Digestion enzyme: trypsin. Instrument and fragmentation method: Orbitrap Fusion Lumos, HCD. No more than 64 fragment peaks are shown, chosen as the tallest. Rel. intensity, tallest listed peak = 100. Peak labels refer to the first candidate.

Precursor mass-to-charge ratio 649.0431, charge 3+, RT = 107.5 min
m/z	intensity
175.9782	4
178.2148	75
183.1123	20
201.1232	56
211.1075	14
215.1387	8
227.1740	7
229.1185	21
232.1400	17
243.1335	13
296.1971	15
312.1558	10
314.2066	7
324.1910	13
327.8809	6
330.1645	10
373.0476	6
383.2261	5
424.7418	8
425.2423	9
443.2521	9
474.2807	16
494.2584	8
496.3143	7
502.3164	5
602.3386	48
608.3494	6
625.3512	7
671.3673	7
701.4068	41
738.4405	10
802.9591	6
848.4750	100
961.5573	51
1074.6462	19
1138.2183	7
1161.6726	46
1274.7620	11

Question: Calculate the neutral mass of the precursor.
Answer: The m/z less the proton mass (1.00728), all multiplied by 3, is 1944.107 Da.

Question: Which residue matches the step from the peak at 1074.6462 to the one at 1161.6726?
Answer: A difference of 87.0264 is observed; it matches serine (S), residue mass 87.0320.

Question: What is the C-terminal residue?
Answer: Residue: arginine (R).

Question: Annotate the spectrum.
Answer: [(232.1400, "y2+ +GR"), (474.2807, "y3+ +K(+114.04)"), (602.3386, "y4+ +Q"), (701.4068, "y5+ +V"), (848.4750, "y6+ +F"), (424.7418, "y6++"), (961.5573, "y7+ +L"), (1074.6462, "y8+ +L"), (1161.6726, "y9+ +S"), (1274.7620, "y10+ +L"), (229.1185, "b2+ +EV"), (671.3673, "b6+"), (211.1075, "b2-H2O+"), (324.1910, "b3-H2O+"), (201.1232, "a2+"), (314.2066, "a3+"), (215.1387, "IE-CO internal"), (227.1740, "LL internal"), (243.1335, "IE internal"), (312.1558, "IES-H2O internal"), (330.1645, "IES internal"), (443.2521, "IESL internal"), (425.2423, "y6++ isotope")]

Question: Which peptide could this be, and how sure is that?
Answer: EVIESLLSLLFVQK(+114.04)GR - very strong, 99%

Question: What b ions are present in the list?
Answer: b2 and b6.

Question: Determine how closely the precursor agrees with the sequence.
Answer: Taking 649.0421 as the calculated m/z, the error equals +1.6 ppm.

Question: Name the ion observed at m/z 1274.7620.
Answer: m/z: 1274.7620 | Ion: y10+ | Description: the last 10 residues (LSLLFVQKGR), charge 1+

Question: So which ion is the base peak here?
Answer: m/z 848.4750 is assigned as y6+, that is, the last 6 residues (FVQKGR), charge 1+.